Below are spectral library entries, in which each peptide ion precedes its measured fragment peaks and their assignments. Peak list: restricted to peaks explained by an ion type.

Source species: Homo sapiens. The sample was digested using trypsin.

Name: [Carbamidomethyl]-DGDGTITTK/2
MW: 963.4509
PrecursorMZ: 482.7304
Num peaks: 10
248.160 21 y2
345.103 11 b3
349.206 78 y3
462.289 46 y4
485.162 20 b5-18
563.340 21 y5
620.361 100 y6
717.378 16 y7-18
735.386 65 y7
792.413 38 y8
How sure: good, 90%

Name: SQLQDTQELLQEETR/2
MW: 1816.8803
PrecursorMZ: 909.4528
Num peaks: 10
199.071 87 b2-17
329.181 100 b3
457.242 62 b4
572.261 94 b5
673.313 56 b6
775.403 58 y6
930.424 57 b8
1017.502 96 y8
1246.629 68 y10
1361.651 61 y11
How sure: firm, 99%